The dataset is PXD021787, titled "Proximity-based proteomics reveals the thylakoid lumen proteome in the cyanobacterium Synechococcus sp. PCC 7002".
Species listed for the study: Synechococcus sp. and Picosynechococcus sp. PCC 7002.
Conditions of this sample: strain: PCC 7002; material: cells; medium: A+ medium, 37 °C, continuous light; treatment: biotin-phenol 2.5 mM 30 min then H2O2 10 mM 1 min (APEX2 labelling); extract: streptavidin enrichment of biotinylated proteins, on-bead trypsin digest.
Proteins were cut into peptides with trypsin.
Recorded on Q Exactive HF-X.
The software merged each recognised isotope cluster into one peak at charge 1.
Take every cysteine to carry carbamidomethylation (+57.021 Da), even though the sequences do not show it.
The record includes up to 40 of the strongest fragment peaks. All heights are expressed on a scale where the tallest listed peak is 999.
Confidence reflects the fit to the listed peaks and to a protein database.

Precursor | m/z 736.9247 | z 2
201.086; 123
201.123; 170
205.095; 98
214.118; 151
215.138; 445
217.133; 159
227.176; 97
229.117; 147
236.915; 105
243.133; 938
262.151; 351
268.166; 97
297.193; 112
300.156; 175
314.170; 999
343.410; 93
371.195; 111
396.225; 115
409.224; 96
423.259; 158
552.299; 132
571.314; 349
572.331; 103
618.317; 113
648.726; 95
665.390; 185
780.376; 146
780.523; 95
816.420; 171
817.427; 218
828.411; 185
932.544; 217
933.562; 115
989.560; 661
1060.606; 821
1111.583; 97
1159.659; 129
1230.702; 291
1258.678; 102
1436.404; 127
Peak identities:
423.259 → y3 +YLK
552.299 → y4 +E
665.390 → y5 +L
932.544 → y8 +PAV
989.560 → y9 +G
1060.606 → y10 +A
1159.659 → y11 +V
1230.702 → y12 +A
243.133 → b2 +IE
314.170 → b3 +A
215.138 → a2
201.086 → EA internal
268.166 → PAV internal
300.156 → EAV internal
Putative IDs: {"IEAVAGPAVLEYLK": "99%"}
Modifications: none
Stretches of unproven order: I1-E2, P7-V9, Y12-K14